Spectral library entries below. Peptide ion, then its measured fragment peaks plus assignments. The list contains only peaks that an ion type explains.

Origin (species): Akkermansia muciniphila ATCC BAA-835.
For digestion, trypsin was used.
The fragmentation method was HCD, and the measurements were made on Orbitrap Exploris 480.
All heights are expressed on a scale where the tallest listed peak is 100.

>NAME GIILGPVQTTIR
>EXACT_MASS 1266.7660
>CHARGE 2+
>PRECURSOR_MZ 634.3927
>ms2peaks
1097.669  6% "y10"
984.585  38% "y9"
871.500  100% "y8"
854.469  3% "y8-NH3"
814.479  49% "y7"
717.426  4% "y6"
625.875  2% "p-NH3 2+"
618.357  10% "y5"
492.796  4% "y9 2+"
490.299  5% "y4"
436.253  8% "y8 2+"
407.743  13% "y7 2+"
284.197  34% "b3"
228.135  4% "int VQ"
227.176  5% "int II"
200.139  3% "int VQ-CO"
199.181  8% "int II-CO"
197.128  5% "int PV"
175.119  7% "y1"
171.113  13% "b2"
169.133  3% "int PV-CO"
143.118  11% "a2"
101.071  2% "immonium Q"
//
Chance of being right: 99%

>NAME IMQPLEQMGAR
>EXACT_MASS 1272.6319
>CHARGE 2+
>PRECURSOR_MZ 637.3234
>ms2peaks
1160.553  3% "y10"
1029.514  14% "y9"
1012.489  8% "y9-NH3"
1011.505  2% "y9-H2O"
901.457  100% "y8"
884.433  3% "y8-NH3"
804.403  8% "y7"
691.320  11% "y6"
673.308  2% "y6-H2O"
599.289  1% "int PLEQM"
562.277  10% "y5"
545.250  2% "y5-NH3"
506.256  26% "y9-H2O 2+"
468.246  2% "int QPLE"
451.231  12% "y8 2+"
434.218  6% "y4"
373.191  6% "b3"
340.187  1% "int PLE"
303.178  5% "y3"
260.106  7% "int MQ"
245.132  10% "b2"
243.133  2% "int LE"
217.137  21% "a2"
211.145  2% "int PL"
183.149  2% "int PL-CO"
175.119  3% "y1"
104.053  4% "immonium M"
101.071  22% "immonium Q"
//
Chance of being right: 99%

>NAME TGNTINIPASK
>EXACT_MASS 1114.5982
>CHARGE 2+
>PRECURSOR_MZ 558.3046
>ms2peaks
957.549  8% "y9"
843.498  16% "y8"
742.445  29% "y7"
629.360  40% "y6"
549.295  9% "p-H2O 2+"
515.323  12% "y5"
470.267  9% "y9-H2O 2+"
413.251  41% "y8-H2O 2+"
402.235  97% "y4"
396.227  8% "int NIPA"
384.224  8% "y4-H2O"
374.170  9% "b4"
356.157  13% "b4-H2O"
273.121  12% "b3"
234.146  10% "y2"
159.076  16% "b2"
129.102  100% "y1-H2O"
//
Chance of being right: 90%